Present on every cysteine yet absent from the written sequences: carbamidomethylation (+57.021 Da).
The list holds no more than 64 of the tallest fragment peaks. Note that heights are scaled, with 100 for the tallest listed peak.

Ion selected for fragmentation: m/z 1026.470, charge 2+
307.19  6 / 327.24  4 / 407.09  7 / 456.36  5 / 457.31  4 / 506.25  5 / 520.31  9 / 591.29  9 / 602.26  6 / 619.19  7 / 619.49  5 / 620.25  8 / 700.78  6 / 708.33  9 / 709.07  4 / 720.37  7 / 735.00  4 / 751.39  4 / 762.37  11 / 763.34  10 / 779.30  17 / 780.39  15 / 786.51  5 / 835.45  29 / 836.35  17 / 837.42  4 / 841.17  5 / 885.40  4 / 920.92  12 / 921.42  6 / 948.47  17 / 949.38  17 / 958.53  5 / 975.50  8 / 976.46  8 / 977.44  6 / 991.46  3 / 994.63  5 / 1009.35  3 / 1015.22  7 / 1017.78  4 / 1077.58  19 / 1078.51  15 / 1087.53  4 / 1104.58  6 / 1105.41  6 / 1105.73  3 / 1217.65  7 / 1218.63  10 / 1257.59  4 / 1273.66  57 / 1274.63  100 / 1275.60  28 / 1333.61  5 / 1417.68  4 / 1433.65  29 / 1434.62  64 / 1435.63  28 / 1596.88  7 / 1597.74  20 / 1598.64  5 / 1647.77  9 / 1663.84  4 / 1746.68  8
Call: VLNEYCPVEIDEANVCK
Confidence: firm, 99%
Modifications: only the fixed ones; Monoisotopic mass: 2050.9340 Da; Matched intensity: 41%; Backbone bonds with an ion: 11 of 16; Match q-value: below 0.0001; From protein: Coatomer subunit delta (AB1Y20_012025, A0AB34IPR6); Position in protein: 89-105; Species: Prymnesium parvum; Precursor neutral mass: 2050.925 Da
Explained peaks: 307.19: y2, 327.24: b3, 456.36: b4, 520.31: y4, 591.29: y5, 602.26: b5-NH3, 619.19: b5, 708.33: y12-H2O++, 720.37: y6, 751.39: a6, 762.37: b6-NH3, 779.30: b6, 835.45: y7, 836.35: y7 iso1, 948.47: y8, 958.53: b8-NH3, 975.50: b8, 1077.58: y9, 1078.51: y9 iso1, 1087.53: b9-NH3, 1104.58: b9, 1217.65: b10, 1273.66: y11, 1433.65: y12, 1596.88: y13

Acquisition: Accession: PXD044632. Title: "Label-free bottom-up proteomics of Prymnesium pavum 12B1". Sample source (organism): Prymnesium parvum. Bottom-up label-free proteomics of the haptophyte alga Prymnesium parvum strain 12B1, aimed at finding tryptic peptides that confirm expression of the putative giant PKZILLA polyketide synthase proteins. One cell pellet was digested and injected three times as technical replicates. Recorded for this sample: strain: 12B1; material: lyophilized cell pellet; extract: tryptic peptides (urea/SDS lysate). The protease here was trypsin. Data were collected with CID fragmentation on Orbitrap Fusion. The fragment scans are low resolution (about ±0.5 m/z).